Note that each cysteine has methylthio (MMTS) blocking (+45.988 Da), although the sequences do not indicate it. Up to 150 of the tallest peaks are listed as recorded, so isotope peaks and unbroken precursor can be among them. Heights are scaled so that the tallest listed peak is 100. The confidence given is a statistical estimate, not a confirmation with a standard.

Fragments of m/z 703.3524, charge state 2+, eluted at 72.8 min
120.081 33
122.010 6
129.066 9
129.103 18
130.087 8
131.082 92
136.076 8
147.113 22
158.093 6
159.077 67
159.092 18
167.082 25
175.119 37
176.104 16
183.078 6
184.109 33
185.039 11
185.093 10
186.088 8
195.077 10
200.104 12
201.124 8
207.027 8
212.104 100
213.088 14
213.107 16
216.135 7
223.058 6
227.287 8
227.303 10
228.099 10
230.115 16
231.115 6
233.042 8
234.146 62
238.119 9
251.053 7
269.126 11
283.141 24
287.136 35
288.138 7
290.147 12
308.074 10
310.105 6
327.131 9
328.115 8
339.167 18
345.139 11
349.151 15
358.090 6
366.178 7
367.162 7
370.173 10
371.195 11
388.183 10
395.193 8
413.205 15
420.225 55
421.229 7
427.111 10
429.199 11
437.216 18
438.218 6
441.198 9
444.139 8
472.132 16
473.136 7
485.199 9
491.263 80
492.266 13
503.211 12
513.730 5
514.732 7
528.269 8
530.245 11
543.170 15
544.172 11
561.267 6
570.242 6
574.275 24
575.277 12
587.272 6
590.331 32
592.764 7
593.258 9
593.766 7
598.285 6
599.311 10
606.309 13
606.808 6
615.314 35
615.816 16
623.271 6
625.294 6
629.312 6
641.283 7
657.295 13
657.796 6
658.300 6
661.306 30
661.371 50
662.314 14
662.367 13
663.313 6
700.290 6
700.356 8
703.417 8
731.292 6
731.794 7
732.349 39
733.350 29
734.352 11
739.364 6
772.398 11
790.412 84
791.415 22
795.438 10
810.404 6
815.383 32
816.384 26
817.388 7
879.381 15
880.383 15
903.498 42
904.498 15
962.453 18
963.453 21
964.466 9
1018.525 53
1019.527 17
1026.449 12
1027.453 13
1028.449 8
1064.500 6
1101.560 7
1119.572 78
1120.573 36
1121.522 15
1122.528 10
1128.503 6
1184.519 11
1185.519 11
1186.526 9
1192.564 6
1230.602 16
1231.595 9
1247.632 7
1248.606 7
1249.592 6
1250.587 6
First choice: SAQTDIEAVAWSK [0.99]
Modifications: none
Formula: C61H96N16O22
Precursor mass error: +1.2 ppm
Explained intensity: 51%
Bonds covered: 11 of 12
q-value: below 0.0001
Neutral mass: 1404.690 Da
Stretches of unproven order: S1-A2
Peak annotations: 129.103 (y_1-H2O), 130.087 (y_1-NH3), 131.082 (a_2), 147.113 (y_1), 159.077 (b_2), 159.092 (imm(W)), 200.104 (int(AQ)), 212.104 (int(QT-H2O)), 213.107 (int(QT-H2O) isotope), 216.135 (y_2-H2O), 230.115 (int(QT)), 234.146 (y_2), 269.126 (b_3-H2O), 287.136 (b_3), 288.138 (b_3 isotope), 327.131 (int(QTD-H2O)), 345.139 (int(QTD)), 370.173 (b_4-H2O), 371.195 (int(EAVA)), 388.183 (b_4), 420.225 (y_3), 421.229 (y_3 isotope), 429.199 (int(DIEA)), 485.199 (b_5-H2O), 491.263 (y_4), 492.266 (y_4 isotope), 503.211 (b_5), 590.331 (y_5), 598.285 (b_6-H2O), 615.314 (y_11-H2O++), 615.816 (y_11-H2O++ isotope), 661.371 (y_6), 772.398 (y_7-H2O), 790.412 (y_7), 791.415 (y_7 isotope), 903.498 (y_8), 904.498 (y_8 isotope), 1018.525 (y_9), 1019.527 (y_9 isotope), 1101.560 (y_10-H2O), 1119.572 (y_10), 1120.573 (y_10 isotope), 1230.602 (y_11-NH3), 1231.595 (y_11-NH3 isotope), 1247.632 (y_11)

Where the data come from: The sample was prepared from Arabidopsis thaliana. Sample conditions: strain: Col-0; material: seedlings, 7-day-old; extract: streptavidin pull-down of biotinylated proteins, on-bead trypsin digest. Peptides were produced with trypsin as the protease. The mass spectrometer used was Orbitrap Exploris 480, with HCD as the fragmentation method.